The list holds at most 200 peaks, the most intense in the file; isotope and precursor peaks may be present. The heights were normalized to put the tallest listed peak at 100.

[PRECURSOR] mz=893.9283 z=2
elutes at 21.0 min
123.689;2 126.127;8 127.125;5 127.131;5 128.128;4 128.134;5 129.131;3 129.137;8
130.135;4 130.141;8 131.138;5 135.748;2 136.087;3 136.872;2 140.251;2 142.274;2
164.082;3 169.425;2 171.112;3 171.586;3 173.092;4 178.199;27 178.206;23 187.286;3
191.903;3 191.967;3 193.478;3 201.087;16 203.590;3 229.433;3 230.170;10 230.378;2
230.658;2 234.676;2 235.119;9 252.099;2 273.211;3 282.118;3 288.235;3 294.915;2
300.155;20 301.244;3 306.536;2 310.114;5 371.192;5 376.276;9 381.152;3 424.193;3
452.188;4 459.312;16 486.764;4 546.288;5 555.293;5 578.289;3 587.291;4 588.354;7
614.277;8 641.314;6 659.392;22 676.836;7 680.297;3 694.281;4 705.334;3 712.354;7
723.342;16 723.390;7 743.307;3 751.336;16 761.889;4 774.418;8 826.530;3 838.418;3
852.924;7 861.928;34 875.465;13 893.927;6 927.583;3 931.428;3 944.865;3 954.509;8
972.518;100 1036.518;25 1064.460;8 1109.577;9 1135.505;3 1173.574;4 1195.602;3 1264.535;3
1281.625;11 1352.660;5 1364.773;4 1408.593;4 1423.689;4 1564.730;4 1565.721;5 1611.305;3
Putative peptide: AEVAAGDHPTDAEM[Oxidation]K[TMT6plex]
Confidence: 99%
PTMs: oxidation on M14 and a TMT 6/10/11-plex tag on K15
Formula: C71[13C]4H120N19[15N]O28S
Calculated monoisotopic mass: 1785.8406 Da
Precursor mass error: +0.8 ppm
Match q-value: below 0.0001
Source protein: Peptidyl-prolyl cis-trans isomerase FKBP4 (Fkbp4, P30416)
Residues: 427-441
Residues whose order the peaks leave open: A1-E2, A5-D7, P9-T10
Annotation: 126.127 is tag reporter; 127.125 is tag reporter; 127.131 is tag reporter; 128.128 is tag reporter; 128.134 is tag reporter; 129.131 is tag reporter; 129.137 is tag reporter; 130.135 is tag reporter; 130.141 is tag reporter; 131.138 is tag reporter; 173.092 is a2; 201.087 is b2; 230.170 is tag ion; 300.155 is b3; 310.114 is int. GDH; 371.192 is b4; 376.276 is y1; 381.152 is int. AGDH; 459.312 is y2-64; 555.293 is y8-64^2; 578.289 is y8-18^2; 587.291 is y8^2; 588.354 is y3-64; 614.277 is b7; 659.392 is y4-64; 723.342 is a8; 723.390 is y4; 751.336 is b8; 774.418 is y5-64; 838.418 is y5; 861.928 is parent-64^2; 875.465 is y6-64; 893.927 is parent^2; 931.428 is b10-18; 972.518 is y7-64; 1036.518 is y7; 1064.460 is b11; 1109.577 is y8-64; 1135.505 is b12; 1173.574 is y8; 1264.535 is b13; 1281.625 is y10-64; 1352.660 is y11-64

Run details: This one is from Mus musculus. Experimental condition: run type: fraction series; material: liver; genotype: Hlcs floxed; time: 24 h fasted; tmt mix: eGFP-injected control and iCre-injected Hlcs liver knockout; fraction: 12. The proteins underwent trypsin digestion. Instrument: Orbitrap Fusion Lumos; fragmentation: HCD.